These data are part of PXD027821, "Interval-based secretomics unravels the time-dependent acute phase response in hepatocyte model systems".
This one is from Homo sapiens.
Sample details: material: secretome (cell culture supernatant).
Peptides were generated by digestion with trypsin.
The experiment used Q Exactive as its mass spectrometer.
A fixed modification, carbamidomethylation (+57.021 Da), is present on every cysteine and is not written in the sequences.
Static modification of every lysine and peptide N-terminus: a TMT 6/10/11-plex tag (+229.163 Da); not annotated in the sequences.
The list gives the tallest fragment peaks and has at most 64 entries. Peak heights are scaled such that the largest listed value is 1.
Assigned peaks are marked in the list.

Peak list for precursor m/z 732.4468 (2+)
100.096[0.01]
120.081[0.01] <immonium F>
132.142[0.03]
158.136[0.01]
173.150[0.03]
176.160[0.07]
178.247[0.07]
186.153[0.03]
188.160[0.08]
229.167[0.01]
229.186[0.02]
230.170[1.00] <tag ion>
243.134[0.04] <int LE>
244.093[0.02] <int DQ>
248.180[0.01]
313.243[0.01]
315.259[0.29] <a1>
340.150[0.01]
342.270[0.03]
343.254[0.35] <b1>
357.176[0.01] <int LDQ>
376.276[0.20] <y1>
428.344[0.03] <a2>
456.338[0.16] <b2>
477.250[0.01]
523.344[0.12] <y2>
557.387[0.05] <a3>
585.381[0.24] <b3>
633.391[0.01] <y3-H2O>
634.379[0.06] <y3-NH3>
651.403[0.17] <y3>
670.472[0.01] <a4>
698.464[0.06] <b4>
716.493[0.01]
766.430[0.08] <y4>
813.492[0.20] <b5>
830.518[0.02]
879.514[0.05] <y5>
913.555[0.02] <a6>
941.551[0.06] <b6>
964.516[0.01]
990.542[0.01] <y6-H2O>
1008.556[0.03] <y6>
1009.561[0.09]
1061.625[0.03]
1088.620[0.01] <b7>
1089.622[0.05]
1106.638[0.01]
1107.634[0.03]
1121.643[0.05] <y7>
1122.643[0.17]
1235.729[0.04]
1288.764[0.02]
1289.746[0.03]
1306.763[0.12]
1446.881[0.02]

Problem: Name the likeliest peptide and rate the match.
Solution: ILELDQFK, 99%